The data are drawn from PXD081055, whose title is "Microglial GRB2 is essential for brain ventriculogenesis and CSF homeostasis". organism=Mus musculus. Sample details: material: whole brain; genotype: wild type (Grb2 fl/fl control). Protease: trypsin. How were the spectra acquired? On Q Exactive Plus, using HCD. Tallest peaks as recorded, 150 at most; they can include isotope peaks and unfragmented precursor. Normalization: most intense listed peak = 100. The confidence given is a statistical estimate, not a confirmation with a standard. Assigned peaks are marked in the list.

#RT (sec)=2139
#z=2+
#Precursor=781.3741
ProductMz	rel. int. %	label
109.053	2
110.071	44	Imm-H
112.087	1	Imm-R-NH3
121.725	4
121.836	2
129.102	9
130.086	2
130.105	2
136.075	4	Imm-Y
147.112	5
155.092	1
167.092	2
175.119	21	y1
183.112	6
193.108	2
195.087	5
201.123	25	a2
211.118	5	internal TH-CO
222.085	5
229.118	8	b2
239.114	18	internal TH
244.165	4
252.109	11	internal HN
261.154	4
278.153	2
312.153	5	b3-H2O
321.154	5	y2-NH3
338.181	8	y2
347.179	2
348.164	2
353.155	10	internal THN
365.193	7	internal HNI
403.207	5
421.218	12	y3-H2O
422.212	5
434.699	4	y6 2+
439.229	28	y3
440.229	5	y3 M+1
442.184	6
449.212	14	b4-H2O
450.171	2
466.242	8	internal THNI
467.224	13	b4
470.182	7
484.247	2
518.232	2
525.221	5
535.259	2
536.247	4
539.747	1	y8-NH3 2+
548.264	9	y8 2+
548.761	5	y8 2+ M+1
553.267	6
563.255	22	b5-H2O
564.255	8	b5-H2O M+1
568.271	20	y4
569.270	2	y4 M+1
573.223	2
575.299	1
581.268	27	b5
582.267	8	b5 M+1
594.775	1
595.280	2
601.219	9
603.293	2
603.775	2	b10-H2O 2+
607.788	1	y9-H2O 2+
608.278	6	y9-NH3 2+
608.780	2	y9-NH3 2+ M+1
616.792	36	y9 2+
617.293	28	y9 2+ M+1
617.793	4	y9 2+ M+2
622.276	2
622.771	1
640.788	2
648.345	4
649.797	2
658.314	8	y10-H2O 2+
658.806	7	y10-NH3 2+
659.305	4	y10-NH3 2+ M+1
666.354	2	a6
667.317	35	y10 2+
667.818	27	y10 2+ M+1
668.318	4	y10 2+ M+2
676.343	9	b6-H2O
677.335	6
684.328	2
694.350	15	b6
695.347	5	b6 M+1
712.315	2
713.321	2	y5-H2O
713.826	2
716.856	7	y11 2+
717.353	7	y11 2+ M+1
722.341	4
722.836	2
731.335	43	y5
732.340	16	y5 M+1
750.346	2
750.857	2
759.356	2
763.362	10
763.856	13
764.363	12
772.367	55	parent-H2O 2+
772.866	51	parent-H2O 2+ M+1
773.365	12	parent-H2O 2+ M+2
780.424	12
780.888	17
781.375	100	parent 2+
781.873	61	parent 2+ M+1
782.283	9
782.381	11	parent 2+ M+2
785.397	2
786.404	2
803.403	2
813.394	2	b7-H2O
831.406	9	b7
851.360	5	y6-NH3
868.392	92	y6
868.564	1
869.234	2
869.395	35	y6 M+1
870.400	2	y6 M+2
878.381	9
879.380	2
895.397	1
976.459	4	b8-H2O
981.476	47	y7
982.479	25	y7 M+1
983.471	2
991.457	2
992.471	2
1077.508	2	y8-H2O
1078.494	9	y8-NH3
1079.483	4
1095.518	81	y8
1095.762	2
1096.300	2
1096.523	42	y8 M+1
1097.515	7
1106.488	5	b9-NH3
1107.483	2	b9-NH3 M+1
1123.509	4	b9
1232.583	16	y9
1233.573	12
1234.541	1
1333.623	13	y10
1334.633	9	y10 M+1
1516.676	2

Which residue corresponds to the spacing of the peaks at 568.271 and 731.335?
It works out to 163.064, which fits tyrosine (Y) (residue mass 163.063).

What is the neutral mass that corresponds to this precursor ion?
Computed: 1560.734 Da. Method: (m/z − 1.00728) × 2.

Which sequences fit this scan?
EVTHNIHYETYR
Confidence in the match: near certain, 99%
Could also be: nothing close

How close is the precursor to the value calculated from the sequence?
The m/z calculates to 781.3733, so the error is +1.0 ppm.

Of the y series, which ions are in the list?
y1, y2, y3, y4, y5, y6, y7, y8, y9, y10 and y11.

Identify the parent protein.
Neuronal-specific septin-3 (Septin3, Q9Z1S5), residues 314 to 325.

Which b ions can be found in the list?
b2, b4, b5, b6, b7 and b9.